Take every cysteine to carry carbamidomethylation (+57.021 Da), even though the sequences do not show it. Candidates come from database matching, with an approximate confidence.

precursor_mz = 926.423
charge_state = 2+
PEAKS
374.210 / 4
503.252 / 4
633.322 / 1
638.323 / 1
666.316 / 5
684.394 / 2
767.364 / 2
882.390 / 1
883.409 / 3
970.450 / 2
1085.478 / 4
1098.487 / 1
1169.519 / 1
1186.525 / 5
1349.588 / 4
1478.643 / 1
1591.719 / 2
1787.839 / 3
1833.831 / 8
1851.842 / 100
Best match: M(ox)LLEYTDSSYDEK(hib)R (prob. 85%)
Modified residues: oxidation on M1 and hydroxyisobutyrylation on K13
Formula: C79H122N18O31S
Theoretical neutral mass: 1850.8244 Da
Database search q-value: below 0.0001
Source protein: Glutathione S-transferase Mu 1 (Gstm1, P10649)
Position in protein: 19-32
Taxon: Mus musculus
Observed mass: 1850.831 Da
Residues the ladder does not order: M1-L2, S9-Y10, D11-R14
Peak identities: [(1851.842, "parent"), (1186.525, "y9"), (666.316, "b5"), (374.210, "b3"), (503.252, "b4"), (1085.478, "y8"), (1349.588, "y10"), (883.409, "y6"), (970.450, "y7"), (767.364, "b6"), (1591.719, "y12"), (882.390, "b7"), (633.322, "y4"), (638.323, "a5"), (1169.519, "y9-NH3"), (1478.643, "y11")]

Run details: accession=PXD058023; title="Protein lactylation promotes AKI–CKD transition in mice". The origin of the sample is Mus musculus. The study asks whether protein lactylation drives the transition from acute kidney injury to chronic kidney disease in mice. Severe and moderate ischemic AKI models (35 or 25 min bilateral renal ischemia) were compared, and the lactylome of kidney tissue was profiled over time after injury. Sample details: material: kidney. Proteins were proteolysed with trypsin. For these measurements the instrument was timsTOF Pro. Multiply charged fragments may be listed at their singly charged m/z, since the data were charge-deconvoluted.